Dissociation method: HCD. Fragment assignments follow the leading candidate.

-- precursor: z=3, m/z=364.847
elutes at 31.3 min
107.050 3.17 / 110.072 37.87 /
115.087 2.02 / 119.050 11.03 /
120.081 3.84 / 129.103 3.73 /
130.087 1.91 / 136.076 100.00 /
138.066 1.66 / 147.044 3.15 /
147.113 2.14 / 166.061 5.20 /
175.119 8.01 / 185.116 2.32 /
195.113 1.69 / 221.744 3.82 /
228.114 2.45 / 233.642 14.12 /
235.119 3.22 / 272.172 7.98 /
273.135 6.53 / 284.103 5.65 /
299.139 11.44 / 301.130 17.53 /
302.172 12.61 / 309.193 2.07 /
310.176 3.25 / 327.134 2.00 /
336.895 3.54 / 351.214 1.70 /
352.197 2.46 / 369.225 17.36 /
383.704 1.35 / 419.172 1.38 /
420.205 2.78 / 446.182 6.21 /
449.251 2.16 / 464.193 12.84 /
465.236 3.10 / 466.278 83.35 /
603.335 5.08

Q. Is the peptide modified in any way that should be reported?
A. Negative.

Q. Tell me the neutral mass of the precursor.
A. Mass (neutral) 1091.519 Da, computed as (m/z − 1.00728) × 3.

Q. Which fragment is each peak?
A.
175.119  y1 +R
272.172  y2 +P
369.225  y3 +P
185.116  y3 2+
466.278  y4 +P
233.642  y4 2+
603.335  y5 +H
302.172  y5 2+
383.704  y6 2+ +Y
465.236  y7 2+ +Y
327.134  b2 +YY
351.214  y3-H2O
352.197  y3-NH3
449.251  y4-NH3
299.139  a2
195.113  internal PP
235.119  internal HP
273.135  internal YH-CO
301.130  internal YH
464.193  internal YYH
110.072  imm. H
136.076  imm. Y

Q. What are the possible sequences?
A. YYYHPPPR (almost certain)

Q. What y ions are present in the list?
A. y1, y2, y3, y4, y5, y6 and y7.

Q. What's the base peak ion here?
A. The peak at m/z 136.076 is imm. Y: the immonium ion of tyrosine.

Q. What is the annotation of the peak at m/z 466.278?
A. You are looking at y4 at m/z 466.278, which corresponds to the last 4 residues (PPPR), charge 1+.